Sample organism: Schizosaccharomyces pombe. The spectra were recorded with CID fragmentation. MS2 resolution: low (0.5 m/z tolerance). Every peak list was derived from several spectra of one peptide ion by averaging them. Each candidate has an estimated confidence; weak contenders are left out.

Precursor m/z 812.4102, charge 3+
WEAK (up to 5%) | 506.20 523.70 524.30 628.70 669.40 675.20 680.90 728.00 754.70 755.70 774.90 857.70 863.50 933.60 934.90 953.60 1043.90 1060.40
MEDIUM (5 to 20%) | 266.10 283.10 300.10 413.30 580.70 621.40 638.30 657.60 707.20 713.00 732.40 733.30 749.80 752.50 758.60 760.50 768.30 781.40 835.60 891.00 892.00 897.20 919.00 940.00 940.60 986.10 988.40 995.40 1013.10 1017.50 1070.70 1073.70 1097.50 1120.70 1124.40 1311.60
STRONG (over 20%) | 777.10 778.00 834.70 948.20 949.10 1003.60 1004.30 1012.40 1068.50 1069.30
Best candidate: NGQLQNLDGAILEGDTSQSLHPK
Confidence in the match: 99%
Alternative assignments: nothing close
PTMs: none; Monoisotopic mass: 2434.2088 Da; Intensity explained: 54%; Protein match: Uncharacterized protein PB7E8.02 (SPBPB7E8.02, Q9C0V4); Residues: 622-644
Fragment ions: b3-NH3 = 283.10, b3 = 300.10, b4 = 413.30, b6-NH3 = 638.30, b7 = 768.30, y15++ = 777.10, y16++ = 834.70, y17++ = 891.00, y18++ = 948.20, y9-NH3 = 995.40, y9 = 1012.40, y20++ = 1068.50, y10 = 1069.30, b11 = 1124.40, y12 = 1311.60